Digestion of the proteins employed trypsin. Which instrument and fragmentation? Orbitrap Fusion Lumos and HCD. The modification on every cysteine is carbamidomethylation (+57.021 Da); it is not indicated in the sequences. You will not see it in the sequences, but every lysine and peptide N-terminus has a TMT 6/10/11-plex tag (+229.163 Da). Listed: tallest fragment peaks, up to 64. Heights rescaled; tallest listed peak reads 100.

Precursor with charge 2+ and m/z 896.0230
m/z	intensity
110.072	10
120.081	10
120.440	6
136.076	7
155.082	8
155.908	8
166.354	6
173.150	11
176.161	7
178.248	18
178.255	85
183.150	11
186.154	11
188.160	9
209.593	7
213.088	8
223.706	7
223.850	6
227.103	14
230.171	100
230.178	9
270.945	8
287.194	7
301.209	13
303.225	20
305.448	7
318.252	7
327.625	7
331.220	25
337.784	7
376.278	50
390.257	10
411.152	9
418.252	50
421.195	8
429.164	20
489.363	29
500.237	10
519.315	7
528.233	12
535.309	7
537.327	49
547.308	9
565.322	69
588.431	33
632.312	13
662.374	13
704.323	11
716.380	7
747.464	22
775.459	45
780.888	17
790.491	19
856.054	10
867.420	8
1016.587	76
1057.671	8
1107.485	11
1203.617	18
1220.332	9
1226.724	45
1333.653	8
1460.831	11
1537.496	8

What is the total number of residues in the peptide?
12 amino acid residues.

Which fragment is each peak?
| m/z | ion |
|---|---|
| 376.278 | y1 +K |
| 489.363 | y2 +L |
| 588.431 | y3 +V |
| 790.491 | y5 +SD |
| 1016.587 | y7 +PE |
| 1226.724 | y9 +PL |
| 1460.831 | y11 +SF |
| 331.220 | b1 +T |
| 418.252 | b2 +S |
| 565.322 | b3 +F |
| 662.374 | b4 +P |
| 775.459 | b5 +L |
| 1203.617 | b9 |
| 547.308 | b3-H2O |
| 303.225 | a1 |
| 390.257 | a2 |
| 537.327 | a3 |
| 747.464 | a5 |
| 227.103 | int(PE) |
| 429.164 | int(PESD) |
| 528.233 | int(PESDV) |
| 120.081 | immonium F |
| 230.171 | cleaved tag |

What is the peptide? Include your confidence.
TSFPLPESDVLK
How sure: 99%

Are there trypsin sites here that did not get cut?
None present.

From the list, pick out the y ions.
y1, y2, y3, y5, y7, y9 and y11.